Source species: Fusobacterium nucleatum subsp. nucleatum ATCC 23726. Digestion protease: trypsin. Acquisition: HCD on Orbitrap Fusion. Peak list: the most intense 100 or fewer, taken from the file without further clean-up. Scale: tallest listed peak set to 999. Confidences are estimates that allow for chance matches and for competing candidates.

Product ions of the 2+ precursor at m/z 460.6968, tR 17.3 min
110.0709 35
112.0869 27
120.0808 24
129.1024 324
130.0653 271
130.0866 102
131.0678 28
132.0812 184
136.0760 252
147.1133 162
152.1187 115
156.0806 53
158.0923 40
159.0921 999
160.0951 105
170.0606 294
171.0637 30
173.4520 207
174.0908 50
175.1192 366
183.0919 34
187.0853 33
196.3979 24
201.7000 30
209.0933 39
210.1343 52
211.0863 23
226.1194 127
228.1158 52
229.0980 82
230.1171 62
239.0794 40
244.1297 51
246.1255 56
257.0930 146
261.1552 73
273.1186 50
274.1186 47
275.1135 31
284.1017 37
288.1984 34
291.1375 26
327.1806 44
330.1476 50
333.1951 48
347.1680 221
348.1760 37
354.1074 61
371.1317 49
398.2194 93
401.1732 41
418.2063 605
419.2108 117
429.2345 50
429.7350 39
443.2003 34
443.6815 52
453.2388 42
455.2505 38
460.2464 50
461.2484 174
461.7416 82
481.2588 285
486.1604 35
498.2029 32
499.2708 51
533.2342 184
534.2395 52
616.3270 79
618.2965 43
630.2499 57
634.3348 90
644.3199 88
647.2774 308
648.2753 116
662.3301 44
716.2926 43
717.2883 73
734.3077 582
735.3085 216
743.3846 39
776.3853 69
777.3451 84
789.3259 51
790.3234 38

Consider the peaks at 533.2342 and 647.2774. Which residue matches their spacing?
Gap: 114.0432 | Match: asparagine (N) | Residue mass: 114.0429

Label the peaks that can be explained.
112.0869 (R-NH3 immonium); 158.0923 (y1-NH3); 159.0921 (W immonium); 160.0951 (W immonium isotope); 175.1192 (y1); 246.1255 (a2); 273.1186 (y2-NH3); 274.1186 (b2); 347.1680 (y3); 371.1317 (b3-NH3); 401.1732 (y4-NH3); 418.2063 (y4); 419.2108 (y4 isotope); 486.1604 (b4-NH3); 533.2342 (y5); 534.2395 (y5 isotope); 630.2499 (y6-NH3); 647.2774 (y6); 648.2753 (y6 isotope); 716.2926 (y7-H2O); 717.2883 (y7-NH3); 734.3077 (y7); 735.3085 (y7 isotope)

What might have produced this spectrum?
WSNDAGDR (very strong, 99%)

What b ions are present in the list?
b2.